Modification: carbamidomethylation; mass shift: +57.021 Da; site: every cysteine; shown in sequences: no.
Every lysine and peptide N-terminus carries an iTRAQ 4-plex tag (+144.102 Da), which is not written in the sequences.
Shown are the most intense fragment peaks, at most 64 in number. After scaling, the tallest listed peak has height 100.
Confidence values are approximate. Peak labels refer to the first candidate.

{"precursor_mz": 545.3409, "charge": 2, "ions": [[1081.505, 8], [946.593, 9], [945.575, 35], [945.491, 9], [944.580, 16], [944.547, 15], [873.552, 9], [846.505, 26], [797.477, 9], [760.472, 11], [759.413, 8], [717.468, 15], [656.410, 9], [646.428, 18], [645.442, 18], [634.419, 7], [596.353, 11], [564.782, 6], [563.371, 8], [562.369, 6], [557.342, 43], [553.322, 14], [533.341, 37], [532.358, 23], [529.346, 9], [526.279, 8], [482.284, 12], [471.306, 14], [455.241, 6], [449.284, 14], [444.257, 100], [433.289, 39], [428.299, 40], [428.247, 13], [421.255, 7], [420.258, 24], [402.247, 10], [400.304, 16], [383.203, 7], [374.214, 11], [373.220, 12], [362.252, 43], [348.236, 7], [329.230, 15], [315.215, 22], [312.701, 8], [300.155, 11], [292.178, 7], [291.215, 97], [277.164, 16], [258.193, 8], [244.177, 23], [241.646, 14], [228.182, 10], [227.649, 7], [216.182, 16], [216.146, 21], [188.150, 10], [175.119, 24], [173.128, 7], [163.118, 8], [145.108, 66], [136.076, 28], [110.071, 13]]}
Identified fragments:
- intact tag, 145.11
- a(1), 216.18
- b(1), 244.18
- y(1), 291.22
- b(2), 373.22
- y(2)-H2O, 402.25
- y(2), 420.26
- b(3), 444.26
- a(4), 529.35
- y(3), 533.34
- b(4), 557.34
- y(4), 646.43
- y(5), 717.47
- y(6), 846.51
Interpretation: VEAILEK
ID confidence: 0.98
Mods: only the fixed ones | Molecular formula: C44[13C]6H88N10[15N]2O14 | Calculated monoisotopic mass: 1088.6685 Da | Matched intensity: 42% | Bonds covered: 6 of 6 | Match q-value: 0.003 | Source protein: BAG family molecular chaperone regulator 3 (Bag3, Q9JLV1) | Location: 430-436 | Organism: Mus musculus | Observed mass: 1088.667 Da | Residues whose order the peaks leave open: none

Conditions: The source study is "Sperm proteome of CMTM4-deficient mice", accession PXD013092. The origin of the sample is Mus musculus. Conditions of this sample: material: sperm; itraq mix: Cmtm4 knockout and wild type. Cleaved with trypsin. Spectra from Q Exactive.